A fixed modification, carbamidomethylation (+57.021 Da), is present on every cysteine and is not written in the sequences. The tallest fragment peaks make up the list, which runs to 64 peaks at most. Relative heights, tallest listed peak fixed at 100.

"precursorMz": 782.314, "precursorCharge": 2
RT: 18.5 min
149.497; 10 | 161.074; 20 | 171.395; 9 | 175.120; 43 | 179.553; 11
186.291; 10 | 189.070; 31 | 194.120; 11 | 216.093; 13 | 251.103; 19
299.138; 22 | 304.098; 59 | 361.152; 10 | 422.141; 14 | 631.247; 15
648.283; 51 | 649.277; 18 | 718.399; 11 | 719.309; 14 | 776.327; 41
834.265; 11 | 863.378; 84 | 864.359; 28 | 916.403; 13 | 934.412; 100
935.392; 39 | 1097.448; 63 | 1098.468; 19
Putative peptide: GMDYYASGAPCTDR
Conf.: 99%
Not ruled out: nothing close
From protein: Sperm microtubule inner protein 6 (SPMIP6, Q8NCR6)
Location: 210-223
Precursor neutral mass: 1562.613 Da
Residues whose order the peaks leave open: G1-M2, S7-A9, P10-D13
Ion assignments: {"a2": 161.07, "y1": 175.12, "b2": 189.07, "b3": 304.10, "y5-NH3": 631.25, "y5": 648.28, "y8": 863.38, "y9-H2O": 916.40, "y9": 934.41}

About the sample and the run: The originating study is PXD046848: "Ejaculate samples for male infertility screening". In terms of species, the sample is from Homo sapiens. Peptides were generated by digestion with trypsin. Instrument for these spectra: Q Exactive HF.